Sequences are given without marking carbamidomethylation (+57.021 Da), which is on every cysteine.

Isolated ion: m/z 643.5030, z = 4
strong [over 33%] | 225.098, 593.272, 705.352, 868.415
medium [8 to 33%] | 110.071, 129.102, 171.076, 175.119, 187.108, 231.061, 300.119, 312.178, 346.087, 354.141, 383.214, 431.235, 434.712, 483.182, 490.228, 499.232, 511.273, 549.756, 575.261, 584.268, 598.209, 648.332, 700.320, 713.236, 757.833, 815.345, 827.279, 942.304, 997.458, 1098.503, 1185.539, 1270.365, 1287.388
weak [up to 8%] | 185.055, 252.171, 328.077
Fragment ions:
  175.119 y1 +R
  312.178 y2 +H
  383.214 y3 +A
  511.273 y4 +Q
  648.332 y5 +H
  705.352 y6 +G
  868.415 y7 +Y
  434.712 y7²⁺
  997.458 y8 +E
  499.232 y8²⁺
  1098.503 y9 +T
  549.756 y9²⁺
  1185.539 y10 +S
  593.272 y10²⁺
  700.320 y12²⁺ +DV
  757.833 y13²⁺ +D
  815.345 y14²⁺ +D
  225.098 b2 +SH
  354.141 b3 +E
  483.182 b4 +E
  598.209 b5 +D
  713.236 b6 +D
  827.279 b7 +N
  942.304 b8 +D
  1287.388 b11 +DDD
  490.228 y8-H2O²⁺
  584.268 y10-H2O²⁺
  1270.365 b11-NH3
  187.108 internal-VS
  231.061 internal-DD
  346.087 internal-DDD
  110.071 H immonium
Suggested sequence: SHEEDDNDDDDVSTEYGHQAHR - high, 99%
Calculated mass: 2569.9814 Da; Backbone bonds with an ion: 20 of 21; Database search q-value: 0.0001; Protein match: Sarcoplasmic reticulum histidine-rich calcium-binding protein (HRC, P23327); Residues: 299-320; Order not fixed by the main ion series: S1-H2

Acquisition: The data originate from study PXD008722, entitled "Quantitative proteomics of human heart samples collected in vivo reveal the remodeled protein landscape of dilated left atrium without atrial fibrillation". The biological source of the sample is Homo sapiens. Cleavage enzyme: trypsin. Fragmentation: HCD; instrument: Q Exactive.